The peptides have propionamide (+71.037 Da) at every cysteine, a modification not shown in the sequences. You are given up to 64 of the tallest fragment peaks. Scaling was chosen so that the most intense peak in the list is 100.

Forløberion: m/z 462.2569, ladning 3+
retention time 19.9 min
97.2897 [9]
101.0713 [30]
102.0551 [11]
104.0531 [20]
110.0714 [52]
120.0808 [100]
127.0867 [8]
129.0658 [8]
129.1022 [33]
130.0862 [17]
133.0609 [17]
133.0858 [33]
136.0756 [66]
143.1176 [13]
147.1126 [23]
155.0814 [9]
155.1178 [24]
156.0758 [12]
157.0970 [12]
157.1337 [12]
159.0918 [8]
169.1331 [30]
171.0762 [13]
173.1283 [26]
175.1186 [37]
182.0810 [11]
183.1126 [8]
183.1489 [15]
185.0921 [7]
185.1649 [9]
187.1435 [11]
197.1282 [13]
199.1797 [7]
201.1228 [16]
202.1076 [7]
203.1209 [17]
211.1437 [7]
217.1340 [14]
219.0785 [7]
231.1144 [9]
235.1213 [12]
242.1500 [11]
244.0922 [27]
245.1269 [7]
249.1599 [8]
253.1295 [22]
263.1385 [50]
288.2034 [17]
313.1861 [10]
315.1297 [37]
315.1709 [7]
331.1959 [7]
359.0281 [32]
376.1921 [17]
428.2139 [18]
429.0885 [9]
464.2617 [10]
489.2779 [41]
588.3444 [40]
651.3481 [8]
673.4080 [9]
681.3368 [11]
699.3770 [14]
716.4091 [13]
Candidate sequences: {"DQALQLQVLNSR": "99%"}
Mods: none | Precursor error: +1.3 ppm | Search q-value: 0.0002 | Precursor neutral mass: 1383.749 Da | Order not shown by the fragments: D1-Q2, Q5-L6, N10-S11
Labelled peaks:
97.2897 [9] = ?
101.0713 [30] = Q immonium
102.0551 [11] = ?
104.0531 [20] = ?
110.0714 [52] = ?
120.0808 [100] = ?
127.0867 [8] = ?
129.0658 [8] = ?
129.1022 [33] = ?
130.0862 [17] = ?
133.0609 [17] = ?
133.0858 [33] = ?
136.0756 [66] = ?
143.1176 [13] = ?
147.1126 [23] = ?
155.0814 [9] = ?
155.1178 [24] = ?
156.0758 [12] = ?
157.0970 [12] = ?
157.1337 [12] = ?
159.0918 [8] = ?
169.1331 [30] = ?
171.0762 [13] = ?
173.1283 [26] = ?
175.1186 [37] = y1
182.0810 [11] = ?
183.1126 [8] = ?
183.1489 [15] = ?
185.0921 [7] = ?
185.1649 [9] = ?
187.1435 [11] = ?
197.1282 [13] = ?
199.1797 [7] = ?
201.1228 [16] = ?
202.1076 [7] = ?
203.1209 [17] = ?
211.1437 [7] = ?
217.1340 [14] = ?
219.0785 [7] = ?
231.1144 [9] = ?
235.1213 [12] = ?
242.1500 [11] = ?
244.0922 [27] = b2
245.1269 [7] = y2-17
249.1599 [8] = ?
253.1295 [22] = ?
263.1385 [50] = ?
288.2034 [17] = ?
313.1861 [10] = internal-QAL
315.1297 [37] = b3
315.1709 [7] = ?
331.1959 [7] = ?
359.0281 [32] = ?
376.1921 [17] = y3
428.2139 [18] = b4
429.0885 [9] = ?
464.2617 [10] = ?
489.2779 [41] = y4
588.3444 [40] = y5
651.3481 [8] = b6-18
673.4080 [9] = ?
681.3368 [11] = ?
699.3770 [14] = y6-17
716.4091 [13] = y6

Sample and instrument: Derived from Homo sapiens. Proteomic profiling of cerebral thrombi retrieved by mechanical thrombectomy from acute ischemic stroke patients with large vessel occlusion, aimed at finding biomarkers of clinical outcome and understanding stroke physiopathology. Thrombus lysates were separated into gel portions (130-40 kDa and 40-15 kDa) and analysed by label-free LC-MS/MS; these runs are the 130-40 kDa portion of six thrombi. Sample conditions: material: cerebral thrombus; clinical group: acute ischemic stroke with large vessel occlusion; treatment: mechanical thrombectomy; extract: gel portion 130-40 kDa, in-gel tryptic digest. The proteins had been digested by trypsin. Fragmentation: HCD; instrument: Q Exactive.